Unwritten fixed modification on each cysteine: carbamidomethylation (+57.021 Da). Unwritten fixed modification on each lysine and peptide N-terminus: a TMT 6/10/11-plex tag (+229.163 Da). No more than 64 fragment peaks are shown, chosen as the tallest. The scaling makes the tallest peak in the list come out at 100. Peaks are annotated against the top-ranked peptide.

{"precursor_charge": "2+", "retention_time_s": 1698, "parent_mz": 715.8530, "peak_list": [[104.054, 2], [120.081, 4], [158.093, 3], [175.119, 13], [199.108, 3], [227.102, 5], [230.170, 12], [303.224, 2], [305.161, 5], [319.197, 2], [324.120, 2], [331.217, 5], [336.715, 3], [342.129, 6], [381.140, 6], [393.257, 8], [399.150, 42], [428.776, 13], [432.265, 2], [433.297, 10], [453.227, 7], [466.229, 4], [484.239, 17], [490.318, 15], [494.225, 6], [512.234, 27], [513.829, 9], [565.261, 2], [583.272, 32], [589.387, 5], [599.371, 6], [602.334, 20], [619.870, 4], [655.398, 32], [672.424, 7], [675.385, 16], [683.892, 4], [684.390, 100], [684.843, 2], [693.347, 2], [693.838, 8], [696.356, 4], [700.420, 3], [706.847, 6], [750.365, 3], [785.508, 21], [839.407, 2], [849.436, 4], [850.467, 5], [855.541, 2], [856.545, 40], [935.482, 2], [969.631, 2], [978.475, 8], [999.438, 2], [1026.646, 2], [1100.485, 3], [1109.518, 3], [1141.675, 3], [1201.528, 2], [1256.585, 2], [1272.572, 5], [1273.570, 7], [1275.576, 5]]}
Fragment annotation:
immonium M 104.05
immonium F 120.08
y1-17 158.09
y1 175.12
whole tag 230.17
a1 303.22
y2-17 305.16
b1 331.22
b2 432.27
y3 453.23
b4 693.35
prec-18^2 706.85
b5 750.37
y7 839.41
b6 849.44
b7 978.48
y8 999.44
y9 1100.49
b8 1109.52
b9 1256.59
Best candidate: TTCTGVEMFR
Reliability: 0.90
Close rivals: none
Molecular formula: C57[13C]4H100N15[15N]O19S2
Calculated monoisotopic mass: 1429.6897 Da
Precursor mass error: +1.2 ppm
Share of listed intensity explained: 15%
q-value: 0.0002
Order not shown by the fragments: none

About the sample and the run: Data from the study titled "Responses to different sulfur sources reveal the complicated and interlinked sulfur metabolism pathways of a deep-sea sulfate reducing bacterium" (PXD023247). Source species: Oceanidesulfovibrio marinus. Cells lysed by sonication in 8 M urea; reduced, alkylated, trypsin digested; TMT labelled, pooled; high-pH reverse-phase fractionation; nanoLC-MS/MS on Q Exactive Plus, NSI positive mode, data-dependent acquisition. Sample details: run type: fraction series; strain: CS1; material: cells. Enzymatic digestion was performed using trypsin. Measured on Q Exactive Plus (HCD).